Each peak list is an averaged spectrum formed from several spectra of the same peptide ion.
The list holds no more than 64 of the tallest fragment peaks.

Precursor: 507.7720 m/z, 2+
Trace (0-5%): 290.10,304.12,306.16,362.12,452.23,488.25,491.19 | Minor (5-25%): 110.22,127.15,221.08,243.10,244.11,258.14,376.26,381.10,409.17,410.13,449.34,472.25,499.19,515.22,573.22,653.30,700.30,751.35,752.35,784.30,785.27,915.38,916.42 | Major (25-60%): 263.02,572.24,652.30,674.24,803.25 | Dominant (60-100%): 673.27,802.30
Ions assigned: y4(2+) = 258.14 | y8-18(2+) = 449.34 | a5 = 472.25 | y4 = 515.22 | y5 = 572.24 | y5 M+1 = 573.22 | y6 = 673.27 | y6 M+1 = 674.24 | y7-18 = 784.30 | y7 = 802.30 | y7 M+1 = 803.25 | y8 = 915.38 | y8 M+1 = 916.42
Proposed sequence: VLETGPGWR
Reliability: 99%
Modifications: none
Chemical formula: C46H71N13O13
Share of listed intensity explained: 61%
Order taken from the database: P6-R9

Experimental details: The sample under study is from Zea mays. Precursor fragmentation: HCD. Fragments were measured at unit resolution, so match them within 0.5 m/z.